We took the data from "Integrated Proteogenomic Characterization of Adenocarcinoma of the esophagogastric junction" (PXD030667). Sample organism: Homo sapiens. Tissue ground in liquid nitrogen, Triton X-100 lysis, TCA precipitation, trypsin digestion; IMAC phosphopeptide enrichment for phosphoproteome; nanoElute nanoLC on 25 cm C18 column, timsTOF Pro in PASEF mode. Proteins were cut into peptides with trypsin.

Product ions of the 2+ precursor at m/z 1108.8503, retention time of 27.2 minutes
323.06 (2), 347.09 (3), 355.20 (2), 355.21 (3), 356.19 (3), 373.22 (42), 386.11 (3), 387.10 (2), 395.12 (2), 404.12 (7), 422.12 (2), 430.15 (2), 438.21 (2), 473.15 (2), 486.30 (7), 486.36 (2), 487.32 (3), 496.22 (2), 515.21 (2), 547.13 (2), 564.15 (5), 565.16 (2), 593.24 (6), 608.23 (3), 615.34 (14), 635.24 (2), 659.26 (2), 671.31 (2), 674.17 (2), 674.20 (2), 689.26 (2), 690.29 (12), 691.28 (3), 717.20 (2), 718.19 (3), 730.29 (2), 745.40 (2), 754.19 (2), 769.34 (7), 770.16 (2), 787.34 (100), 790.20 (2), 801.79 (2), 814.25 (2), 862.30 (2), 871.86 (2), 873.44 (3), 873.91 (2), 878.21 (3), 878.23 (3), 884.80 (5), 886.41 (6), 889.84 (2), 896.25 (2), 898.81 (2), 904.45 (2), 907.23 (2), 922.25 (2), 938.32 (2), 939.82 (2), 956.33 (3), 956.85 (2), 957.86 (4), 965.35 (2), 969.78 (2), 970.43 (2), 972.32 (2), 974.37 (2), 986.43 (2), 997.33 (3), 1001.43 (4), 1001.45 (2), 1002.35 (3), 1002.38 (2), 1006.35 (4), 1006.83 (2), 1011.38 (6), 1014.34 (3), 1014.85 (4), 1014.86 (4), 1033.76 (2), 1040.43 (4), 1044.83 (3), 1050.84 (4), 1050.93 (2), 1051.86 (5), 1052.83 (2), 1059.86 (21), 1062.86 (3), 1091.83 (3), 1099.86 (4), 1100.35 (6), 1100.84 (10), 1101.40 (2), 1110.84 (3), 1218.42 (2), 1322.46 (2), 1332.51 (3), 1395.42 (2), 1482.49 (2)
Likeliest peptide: QDC(+57.02)C(+57.02)GNC(+57.02)S(+79.97)DS(+79.97)EEELPTR, confident, 99%
Precursor mass error: -1.5 ppm; Share of listed intensity explained: 31%; Backbone bonds with an ion: 10 of 16; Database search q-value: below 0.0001; Protein: G protein-coupled receptor kinase 6 (GRK6, P43250); Residues whose order the peaks leave open: D2-C3, G5-N6, S8-D9, P15-R17
Interpreted peaks: 373.22 is y3 +PTR; 486.30 is y4 +L; 615.34 is y5 +E; 873.44 is y7 +EE; 1040.43 is y8 +S(+79.97); 1322.46 is y10 +S(+79.97)D; 1482.49 is y11 +C(+57.02); 1044.83 is y16 2+; 404.12 is b3 +QDC(+57.02); 564.15 is b4 +C(+57.02); 355.21 is y3-H2O; 356.19 is y3-NH3; 938.32 is y15-H3PO4 2+; 386.11 is b3-H2O; 387.10 is b3-NH3; 547.13 is b4-NH3; 717.20 is b6-H2O; 718.19 is b6-NH3; 878.23 is b7-NH3; 1059.86 is parent-H3PO4 2+; 1099.86 is parent-H2O 2+; 1100.35 is parent-NH3 2+